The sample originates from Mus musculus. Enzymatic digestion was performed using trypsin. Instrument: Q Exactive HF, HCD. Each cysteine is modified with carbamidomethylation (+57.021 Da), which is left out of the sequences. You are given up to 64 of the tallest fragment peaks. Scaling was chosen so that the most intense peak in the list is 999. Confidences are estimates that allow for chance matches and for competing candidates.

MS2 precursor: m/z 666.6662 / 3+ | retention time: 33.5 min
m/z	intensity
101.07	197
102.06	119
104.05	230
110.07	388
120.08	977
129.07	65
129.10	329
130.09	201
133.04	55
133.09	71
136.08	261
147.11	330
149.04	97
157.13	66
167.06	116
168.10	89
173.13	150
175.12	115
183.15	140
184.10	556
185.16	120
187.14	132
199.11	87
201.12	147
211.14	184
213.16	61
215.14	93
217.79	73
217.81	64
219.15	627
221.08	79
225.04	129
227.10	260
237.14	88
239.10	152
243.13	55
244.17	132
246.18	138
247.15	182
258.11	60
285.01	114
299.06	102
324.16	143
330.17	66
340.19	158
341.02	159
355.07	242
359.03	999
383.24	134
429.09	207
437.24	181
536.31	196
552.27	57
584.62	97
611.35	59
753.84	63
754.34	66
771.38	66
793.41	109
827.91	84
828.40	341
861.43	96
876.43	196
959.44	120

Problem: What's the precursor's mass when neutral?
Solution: The value is 1996.977 Da, the product of (m/z − 1.00728) and 3.

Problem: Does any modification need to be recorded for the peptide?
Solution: Yes. To be listed: succinylation on K13.

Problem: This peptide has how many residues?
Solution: Number of residues: 16.

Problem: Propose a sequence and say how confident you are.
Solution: VFPPEIVEQMGCK(succ)HVK
Confidence in the match: 99%

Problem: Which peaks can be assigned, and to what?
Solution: 101.07 imm(Q), 102.06 imm(E), 104.05 imm(M), 110.07 imm(H), 120.08 imm(F), 129.10 y1-18, 130.09 y1-17, 133.04 imm(C(cam)), 147.11 y1, 219.15 a2, 246.18 y2, 247.15 b2, 324.16 PPE internal, 340.19 PEI internal, 383.24 y3, 437.24 PPEI internal, 536.31 PPEIV internal, 552.27 b5-18, 584.62 y14^3+, 611.35 y4, 754.34 y5-17, 771.38 y5, 827.91 y13^2+, 828.40 y6, 876.43 y14^2+, 959.44 y7